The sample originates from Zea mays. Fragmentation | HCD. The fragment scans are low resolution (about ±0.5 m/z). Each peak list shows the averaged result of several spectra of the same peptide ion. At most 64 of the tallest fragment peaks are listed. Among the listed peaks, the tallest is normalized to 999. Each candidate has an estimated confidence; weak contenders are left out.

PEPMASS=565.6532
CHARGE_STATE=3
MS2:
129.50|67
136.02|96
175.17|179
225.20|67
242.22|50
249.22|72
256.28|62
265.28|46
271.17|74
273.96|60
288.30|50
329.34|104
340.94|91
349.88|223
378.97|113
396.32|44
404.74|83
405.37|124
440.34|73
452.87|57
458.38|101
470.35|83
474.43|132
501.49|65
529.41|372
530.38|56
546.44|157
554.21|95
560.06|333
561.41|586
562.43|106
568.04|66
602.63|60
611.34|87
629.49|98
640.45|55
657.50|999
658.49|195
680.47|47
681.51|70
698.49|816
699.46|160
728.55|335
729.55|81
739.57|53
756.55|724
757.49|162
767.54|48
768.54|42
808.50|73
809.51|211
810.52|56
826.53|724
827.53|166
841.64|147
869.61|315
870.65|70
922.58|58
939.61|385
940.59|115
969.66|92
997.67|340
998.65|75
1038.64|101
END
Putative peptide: RLTSAQVLQHSWLR
Est. probability: 99%
Formula: C75H123N25O20; Explained intensity: 82%; Bonds covered: 10 of 13
Assignments:
175.17,y1
242.22,a2
265.28,b5^2
271.17,y2-NH3
288.30,y2
329.34,b6^2
349.88,y5^2
378.97,b7^2
440.34,b4-H2O
458.38,b4
470.35,y7^2 or b12^3
474.43,y3
529.41,b5
530.38,b5 M+1
560.06,precursor-H2O^3
561.41,y4
562.43,y4 M+1
568.04,b10^2
611.34,b11^2
629.49,a6
640.45,b6-NH3
657.50,b6
658.49,b6 M+1
680.47,y5-H2O
681.51,y5-NH3
698.49,y5
699.46,y5 M+1
739.57,b7-NH3
756.55,b7
757.49,b7 M+1
808.50,y6-H2O
809.51,y6-NH3
810.52,y6-NH3 M+1
826.53,y6
827.53,y6 M+1
869.61,b8
870.65,b8 M+1
922.58,y7-NH3
939.61,y7
940.59,y7 M+1
997.67,b9
998.65,b9 M+1
1038.64,y8